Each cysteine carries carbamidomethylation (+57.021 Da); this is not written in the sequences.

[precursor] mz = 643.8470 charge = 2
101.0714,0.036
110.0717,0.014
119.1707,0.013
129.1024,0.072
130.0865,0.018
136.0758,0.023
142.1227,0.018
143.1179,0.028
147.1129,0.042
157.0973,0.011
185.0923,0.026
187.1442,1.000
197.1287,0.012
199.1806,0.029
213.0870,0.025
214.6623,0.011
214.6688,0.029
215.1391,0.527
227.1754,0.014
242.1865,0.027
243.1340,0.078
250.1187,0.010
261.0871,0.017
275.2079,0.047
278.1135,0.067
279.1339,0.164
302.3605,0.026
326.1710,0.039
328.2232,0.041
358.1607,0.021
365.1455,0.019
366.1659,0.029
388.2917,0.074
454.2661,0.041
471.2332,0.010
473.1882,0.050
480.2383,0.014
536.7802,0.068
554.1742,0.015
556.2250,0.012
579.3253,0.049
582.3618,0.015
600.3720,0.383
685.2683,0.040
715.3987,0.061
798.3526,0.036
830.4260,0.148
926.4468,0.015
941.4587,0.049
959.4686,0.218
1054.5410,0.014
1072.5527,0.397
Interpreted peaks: [(147.1129, "y1"), (275.2079, "y2"), (388.2917, "y3"), (600.3720, "y5"), (715.3987, "y6"), (830.4260, "y7"), (959.4686, "y8"), (480.2383, "y8(2+)"), (1072.5527, "y9"), (536.7802, "y9(2+)"), (215.1391, "b2"), (328.2232, "b3"), (129.1024, "y1-H2O"), (130.0865, "y1-NH3"), (582.3618, "y5-H2O"), (941.4587, "y8-H2O"), (471.2332, "y8-H2O(2+)"), (1054.5410, "y9-H2O"), (197.1287, "b2-H2O"), (187.1442, "a2"), (185.0923, "int DP-CO"), (199.1806, "int II-CO"), (213.0870, "int DP"), (227.1754, "int II"), (242.1865, "int LK"), (243.1340, "int IE"), (326.1710, "int PDL"), (358.1607, "int IED"), (454.2661, "int PDLK"), (473.1882, "int IEDD")]
Peptide call: TIIEDDPDLKK
P(correct): 0.99
Modifications: none | Elemental formula: C56H95N13O21 | Intensity explained: 84% | Bonds covered: 8 of 10 | Measured neutral mass: 1285.679 Da | Residues whose order the peaks leave open: T1-I2, P7-D8

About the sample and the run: Taxonomy: Legionella pneumophila. Digest: trypsin. The fragmentation method was HCD, and the measurements were made on Q Exactive.